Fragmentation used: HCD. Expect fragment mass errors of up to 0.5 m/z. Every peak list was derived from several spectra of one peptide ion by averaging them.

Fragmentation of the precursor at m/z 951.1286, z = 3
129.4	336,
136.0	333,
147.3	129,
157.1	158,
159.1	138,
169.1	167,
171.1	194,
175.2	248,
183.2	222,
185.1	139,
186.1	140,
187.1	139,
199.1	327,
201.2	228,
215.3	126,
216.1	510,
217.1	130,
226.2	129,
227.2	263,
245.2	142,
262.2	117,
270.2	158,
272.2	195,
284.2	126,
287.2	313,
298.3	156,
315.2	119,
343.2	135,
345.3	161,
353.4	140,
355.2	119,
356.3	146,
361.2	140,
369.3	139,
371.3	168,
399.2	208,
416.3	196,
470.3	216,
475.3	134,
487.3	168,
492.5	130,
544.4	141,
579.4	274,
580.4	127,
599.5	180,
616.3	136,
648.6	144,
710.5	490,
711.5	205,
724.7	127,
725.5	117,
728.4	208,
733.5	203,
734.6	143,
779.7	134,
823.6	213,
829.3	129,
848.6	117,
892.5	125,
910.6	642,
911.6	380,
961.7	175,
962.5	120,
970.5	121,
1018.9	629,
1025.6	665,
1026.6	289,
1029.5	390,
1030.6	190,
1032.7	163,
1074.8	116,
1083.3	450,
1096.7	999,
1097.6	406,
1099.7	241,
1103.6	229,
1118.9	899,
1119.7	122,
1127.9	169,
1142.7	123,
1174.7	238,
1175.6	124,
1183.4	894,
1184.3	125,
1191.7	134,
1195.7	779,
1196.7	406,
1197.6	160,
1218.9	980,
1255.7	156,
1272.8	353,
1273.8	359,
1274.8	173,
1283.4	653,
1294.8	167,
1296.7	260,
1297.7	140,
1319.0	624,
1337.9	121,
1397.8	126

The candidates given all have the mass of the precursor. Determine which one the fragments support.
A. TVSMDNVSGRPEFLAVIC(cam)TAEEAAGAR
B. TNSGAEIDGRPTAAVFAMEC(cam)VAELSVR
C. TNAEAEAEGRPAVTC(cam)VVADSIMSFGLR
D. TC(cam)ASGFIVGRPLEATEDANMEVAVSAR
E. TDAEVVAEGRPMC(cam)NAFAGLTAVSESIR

Candidate C.

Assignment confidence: near certain, 99%
Fragment annotation: y10 = 1096.7, y23++ = 1218.9, y21++ = 1118.9, y22++ = 1183.4, y11 = 1195.7, y9 = 1025.6, y24++ = 1283.4, y8 = 910.6, y19++ = 1018.9, y25++ = 1319.0, b2 = 216.1, y6 = 710.5, y20++ = 1083.3, y11 iso1 = 1196.7, y10 iso1 = 1097.6, b10 = 1029.5, y8 iso1 = 911.6, b25-H2O++ = 1273.8, b2-NH3 = 199.1, b3 = 287.2, y9 iso1 = 1026.6, y5 = 579.4, b13 = 1296.7, y1 = 175.2, b5-NH3 = 470.3, y7 = 823.6, b4-NH3 = 399.2, y6 iso1 = 711.5, b4 = 416.3, b10 iso1 = 1030.6, b12++ = 599.5, b5 = 487.3, y12 = 1294.8, y3 = 345.3, b3-NH3 = 270.2, y1-H2O = 157.1, b13 iso1 = 1297.7, b6 = 616.3, b15++ = 779.7, y4-NH3 = 475.3, y4 = 492.5, b16++ = 829.3, y5 iso1 = 580.4, b14 = 1397.8, y8-H2O = 892.5